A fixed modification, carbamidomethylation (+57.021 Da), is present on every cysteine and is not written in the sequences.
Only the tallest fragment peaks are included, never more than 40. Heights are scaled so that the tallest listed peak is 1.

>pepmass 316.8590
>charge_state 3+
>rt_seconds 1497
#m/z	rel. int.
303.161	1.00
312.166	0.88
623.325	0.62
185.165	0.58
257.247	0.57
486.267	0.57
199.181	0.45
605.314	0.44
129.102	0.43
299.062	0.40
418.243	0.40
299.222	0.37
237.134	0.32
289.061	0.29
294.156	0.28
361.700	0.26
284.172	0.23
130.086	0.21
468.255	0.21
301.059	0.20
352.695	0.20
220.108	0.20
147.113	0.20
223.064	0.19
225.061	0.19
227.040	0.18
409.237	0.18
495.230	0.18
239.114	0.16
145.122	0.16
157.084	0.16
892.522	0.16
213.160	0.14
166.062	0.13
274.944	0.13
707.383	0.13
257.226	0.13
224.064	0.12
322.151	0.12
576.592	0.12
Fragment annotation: 129.10 -> y1-H2O; 130.09 -> y1-NH3; 147.11 -> y1; 185.17 -> internal LV-CO; 199.18 -> a2; 213.16 -> internal LV; 237.13 -> internal VH; 239.11 -> internal HT; 284.17 -> y2; 303.16 -> y5-H2O++; 312.17 -> y5++; 352.70 -> y6-H2O++; 361.70 -> y6++; 409.24 -> y7-H2O++; 418.24 -> y7++; 468.26 -> y4-H2O; 486.27 -> y4; 605.31 -> y5-H2O; 623.33 -> y5
Putative peptide: LLVHTTHK, probability 0.99
Modifications: none
Formula: C43H73N13O11
Monoisotopic mass: 947.5553 Da
Explained intensity: 63%
Backbone bonds with an ion: 6 of 7
Protein's organism: Candida albicans
Residues the ladder does not order: none

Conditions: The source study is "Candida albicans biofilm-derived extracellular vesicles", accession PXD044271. The sample under study is from Candida albicans. Sample conditions: strain: SC5314; material: biofilm-derived extracellular vesicles; medium: RPMI 1640 with HEPES; time: 48 h biofilm growth. Digestion protease: trypsin. MS instrument: Q Exactive HF.